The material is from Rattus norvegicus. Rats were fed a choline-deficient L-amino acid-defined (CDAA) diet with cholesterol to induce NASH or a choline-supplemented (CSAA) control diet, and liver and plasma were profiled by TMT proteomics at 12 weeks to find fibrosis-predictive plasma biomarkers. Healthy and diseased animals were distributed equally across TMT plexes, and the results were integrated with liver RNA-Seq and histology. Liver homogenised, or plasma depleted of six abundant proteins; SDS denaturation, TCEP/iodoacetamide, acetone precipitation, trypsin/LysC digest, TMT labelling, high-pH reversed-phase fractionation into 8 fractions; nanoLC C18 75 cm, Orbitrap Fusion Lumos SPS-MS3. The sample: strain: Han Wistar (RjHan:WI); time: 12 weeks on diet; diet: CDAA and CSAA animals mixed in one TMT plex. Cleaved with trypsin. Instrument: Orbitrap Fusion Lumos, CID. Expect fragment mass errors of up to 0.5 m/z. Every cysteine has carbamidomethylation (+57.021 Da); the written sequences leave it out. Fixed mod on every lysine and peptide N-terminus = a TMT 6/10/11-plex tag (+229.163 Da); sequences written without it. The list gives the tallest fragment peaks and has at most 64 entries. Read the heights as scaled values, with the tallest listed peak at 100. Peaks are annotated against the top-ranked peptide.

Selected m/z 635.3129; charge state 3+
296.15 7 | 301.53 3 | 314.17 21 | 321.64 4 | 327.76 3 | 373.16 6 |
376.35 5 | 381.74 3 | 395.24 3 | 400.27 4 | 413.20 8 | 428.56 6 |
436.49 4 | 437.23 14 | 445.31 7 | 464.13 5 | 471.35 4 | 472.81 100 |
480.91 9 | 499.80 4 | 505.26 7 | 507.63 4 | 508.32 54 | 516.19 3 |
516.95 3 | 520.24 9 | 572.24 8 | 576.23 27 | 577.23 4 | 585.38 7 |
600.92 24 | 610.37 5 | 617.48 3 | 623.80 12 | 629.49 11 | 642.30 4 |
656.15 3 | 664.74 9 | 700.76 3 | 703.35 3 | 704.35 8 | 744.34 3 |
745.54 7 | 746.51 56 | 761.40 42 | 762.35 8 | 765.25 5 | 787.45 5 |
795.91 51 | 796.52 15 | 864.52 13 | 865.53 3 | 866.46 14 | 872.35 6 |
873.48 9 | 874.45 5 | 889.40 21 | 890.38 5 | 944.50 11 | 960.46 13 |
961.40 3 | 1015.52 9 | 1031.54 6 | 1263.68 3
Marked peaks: y3-18 at 296.15; y3 at 314.17; y4-18 at 395.24; b2 at 400.27; y4 at 413.20; y8^2 at 445.31; b3 at 471.35; b7^2 at 472.81; y9^2 at 480.91; b8^2 at 508.32; y10^2 at 516.19; b9^2 at 572.24; y5 at 576.23; y5 iso1 at 577.23; b4 at 585.38; b10^2 at 600.92; precursor-18^3 at 629.49; b11^2 at 664.74; y6 at 704.35; b5 at 745.54; b12^2 at 746.51; y7 at 761.40; y7 iso1 at 762.35; b13^2 at 795.91; b14^2 at 864.52; y8-17 at 872.35; b6 at 873.48; b6 iso1 at 874.45; y8 at 889.40; y8 iso1 at 890.38; b7 at 944.50; y9 at 960.46; y9 iso1 at 961.40; b8 at 1015.52; y10 at 1031.54
Putative peptide: AVANCQAAQGQYVHTG (very strong)
Modified residues: only the fixed ones | Formula: C77[13C]4H127N24[15N]O26S | Calculated monoisotopic mass: 1902.9209 Da | Share of listed intensity explained: 78% | Backbone bonds with an ion: 13 of 15 | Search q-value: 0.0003 | Source protein: Fructose-bisphosphate aldolase B (Aldob, P00884) | Location: 332-347 | Protein's organism: Rattus norvegicus | Observed mass: 1902.917 Da | Cleavage: one end was not made by the enzyme